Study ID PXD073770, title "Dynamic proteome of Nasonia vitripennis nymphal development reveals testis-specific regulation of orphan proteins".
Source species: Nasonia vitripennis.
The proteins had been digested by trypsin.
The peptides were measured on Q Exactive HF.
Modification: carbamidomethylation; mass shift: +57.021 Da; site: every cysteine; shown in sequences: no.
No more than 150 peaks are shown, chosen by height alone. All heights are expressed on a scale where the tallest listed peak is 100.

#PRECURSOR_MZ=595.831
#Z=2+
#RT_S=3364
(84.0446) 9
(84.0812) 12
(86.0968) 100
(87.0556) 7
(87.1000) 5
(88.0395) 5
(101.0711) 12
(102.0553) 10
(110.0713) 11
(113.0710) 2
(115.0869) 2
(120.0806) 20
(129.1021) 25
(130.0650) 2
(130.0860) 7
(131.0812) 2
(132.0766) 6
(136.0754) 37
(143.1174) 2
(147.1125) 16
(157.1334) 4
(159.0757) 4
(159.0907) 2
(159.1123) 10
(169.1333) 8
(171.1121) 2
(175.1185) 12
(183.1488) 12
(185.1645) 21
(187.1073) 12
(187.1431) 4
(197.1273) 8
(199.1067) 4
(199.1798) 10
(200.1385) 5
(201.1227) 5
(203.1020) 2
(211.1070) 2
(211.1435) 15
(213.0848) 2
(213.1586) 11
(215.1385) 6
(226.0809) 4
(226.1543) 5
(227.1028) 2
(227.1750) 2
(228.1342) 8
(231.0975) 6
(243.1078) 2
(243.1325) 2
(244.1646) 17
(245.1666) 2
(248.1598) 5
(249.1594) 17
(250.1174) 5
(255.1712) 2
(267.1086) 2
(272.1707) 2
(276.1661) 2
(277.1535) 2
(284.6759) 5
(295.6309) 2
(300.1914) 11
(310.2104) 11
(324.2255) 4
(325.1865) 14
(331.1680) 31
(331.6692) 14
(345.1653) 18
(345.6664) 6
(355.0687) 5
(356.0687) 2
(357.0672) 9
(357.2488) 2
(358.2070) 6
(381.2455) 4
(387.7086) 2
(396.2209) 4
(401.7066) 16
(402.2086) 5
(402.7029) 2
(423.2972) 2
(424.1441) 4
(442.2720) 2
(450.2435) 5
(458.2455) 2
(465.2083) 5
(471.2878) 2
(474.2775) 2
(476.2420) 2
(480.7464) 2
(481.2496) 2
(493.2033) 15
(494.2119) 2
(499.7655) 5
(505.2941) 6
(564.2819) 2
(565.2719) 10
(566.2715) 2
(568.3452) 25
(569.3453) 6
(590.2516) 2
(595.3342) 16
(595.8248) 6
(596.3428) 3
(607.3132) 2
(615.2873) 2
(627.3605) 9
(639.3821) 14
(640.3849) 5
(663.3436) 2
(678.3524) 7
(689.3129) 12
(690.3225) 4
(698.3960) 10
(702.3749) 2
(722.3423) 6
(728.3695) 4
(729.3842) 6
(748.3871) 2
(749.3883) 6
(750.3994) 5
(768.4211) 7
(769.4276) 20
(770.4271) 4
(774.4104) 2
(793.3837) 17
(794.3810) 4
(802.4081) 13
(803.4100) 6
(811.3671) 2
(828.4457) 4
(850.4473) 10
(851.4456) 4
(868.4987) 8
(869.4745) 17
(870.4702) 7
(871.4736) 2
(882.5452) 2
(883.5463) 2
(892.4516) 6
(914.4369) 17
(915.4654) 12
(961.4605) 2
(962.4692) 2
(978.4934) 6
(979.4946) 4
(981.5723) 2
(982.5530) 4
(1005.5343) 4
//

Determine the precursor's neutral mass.
First m/z − 1.00728, then × 2: 1189.647 Da.

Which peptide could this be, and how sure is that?
IVQTAIDAFGR
Match confidence: very strong, 99%

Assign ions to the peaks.
175.1185: y(1), 450.2435: y(4), 565.2719: y(5), 678.3524: y(6), 749.3883: y(7), 850.4473: y(8), 978.4934: y(9), 213.1586: b(2), 331.1680: y(6)-NH3²⁺, 961.4605: y(9)-NH3, 480.7464: y(9)-H2O²⁺, 185.1645: a(2), 595.8248: precursor²⁺, 84.0446: Imm-Q-NH3, 86.0968: Imm-L/I, 88.0395: Imm-D, 101.0711: Imm-Q, 120.0806: Imm-F, 87.1000: Imm-L/I 13C, 331.6692: y(6)-NH3²⁺ 13C, 481.2496: y(9)-H2O²⁺ 13C, 566.2715: y(5) 13C, 851.4456: y(8) 13C, 962.4692: y(9)-NH3 13C, 979.4946: y(9) 13C